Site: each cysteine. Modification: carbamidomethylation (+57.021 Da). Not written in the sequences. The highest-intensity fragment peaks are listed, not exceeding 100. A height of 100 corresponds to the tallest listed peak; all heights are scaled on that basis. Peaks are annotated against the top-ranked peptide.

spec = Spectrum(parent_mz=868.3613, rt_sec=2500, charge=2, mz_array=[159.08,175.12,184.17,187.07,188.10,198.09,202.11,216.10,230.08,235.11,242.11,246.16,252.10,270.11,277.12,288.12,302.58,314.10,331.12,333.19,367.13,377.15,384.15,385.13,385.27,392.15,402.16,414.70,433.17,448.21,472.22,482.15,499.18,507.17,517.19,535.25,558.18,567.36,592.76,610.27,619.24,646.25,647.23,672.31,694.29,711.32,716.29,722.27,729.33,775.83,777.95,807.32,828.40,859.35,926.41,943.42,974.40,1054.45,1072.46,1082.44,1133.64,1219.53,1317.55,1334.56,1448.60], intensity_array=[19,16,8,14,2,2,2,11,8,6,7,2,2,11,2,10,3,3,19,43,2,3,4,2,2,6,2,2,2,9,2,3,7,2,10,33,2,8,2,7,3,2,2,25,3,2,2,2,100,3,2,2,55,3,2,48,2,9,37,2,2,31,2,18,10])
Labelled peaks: 729.33 = y7 | 828.40 = y8 | 943.42 = y9 | 333.19 = y3 | 1072.46 = y10 | 535.25 = y5 | 1219.53 = y11 | 672.31 = y6 | 331.12 = int. TND | 159.08 = a2 | 1334.56 = y12 | 175.12 = y1 | 187.07 = b2 | 270.11 = b3-H2O | 216.10 = int. TN | 1448.60 = y13 | 288.12 = b3 | 517.19 = b5 | 448.21 = y4 | 1054.45 = y10-H2O | 230.08 = int. ND | 610.27 = y11++ | 499.18 = b5-H2O | 392.15 = int. DFE | 384.15 = b4-H2O | 377.15 = int. NDF | 859.35 = precursor-H2O++ | 198.09 = int. TN-H2O | 472.22 = y9++ | 716.29 = y13-NH3++ | 711.32 = y7-H2O | 507.17 = int. DFED | 385.13 = b4-NH3 | 188.10 = int. TN-CO | 277.12 = int. FE | 647.23 = b6-NH3 | 414.70 = y8++ | 646.25 = b6-H2O | 402.16 = b4 | 246.16 = y2
Proposed peptide: DATNDFEDVGHSDSAR (99%)
Formula: C69H102N22O31 | Precursor error: -0.1 ppm | Backbone bonds with an ion: 14 of 15 | Measured neutral mass: 1734.708 Da

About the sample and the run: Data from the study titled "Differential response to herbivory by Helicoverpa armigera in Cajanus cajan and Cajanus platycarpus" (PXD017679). This one is from Cajanus cajan. Sample details: material: leaf. Protein cleavage by trypsin. Source instrument: Q Exactive HF.